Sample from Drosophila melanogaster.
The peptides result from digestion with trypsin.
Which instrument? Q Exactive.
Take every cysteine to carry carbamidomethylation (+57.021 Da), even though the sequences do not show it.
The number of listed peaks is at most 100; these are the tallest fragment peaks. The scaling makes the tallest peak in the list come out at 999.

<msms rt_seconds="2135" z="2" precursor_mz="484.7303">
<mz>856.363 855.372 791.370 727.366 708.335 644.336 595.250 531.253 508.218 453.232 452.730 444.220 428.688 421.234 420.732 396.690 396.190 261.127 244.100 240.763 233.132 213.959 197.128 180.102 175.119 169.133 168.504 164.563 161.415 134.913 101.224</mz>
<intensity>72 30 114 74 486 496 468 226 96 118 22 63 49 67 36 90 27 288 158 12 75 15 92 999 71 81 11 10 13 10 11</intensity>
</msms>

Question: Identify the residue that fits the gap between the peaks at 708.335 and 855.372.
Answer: A gap of 147.037 fits methionine (M) with oxidation, residue mass 147.035.

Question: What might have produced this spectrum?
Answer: IM(+15.99)ISGM(+15.99)ER
Reliability: 99%
Runners-up: none

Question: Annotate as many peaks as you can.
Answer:
ion	m/z
y1	175.119
b2-CH4SO	197.128
a2	233.132
b2	261.127
y4-CH4SO	444.220
prec-CH4SO++	452.730
y4	508.218
y5-CH4SO	531.253
y5	595.250
y6-CH4SO	644.336
y6	708.335
y7-CH4SO	791.370
y7	855.372

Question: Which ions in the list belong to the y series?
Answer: y1, y4, y5, y6 and y7.

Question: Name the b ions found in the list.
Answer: b2.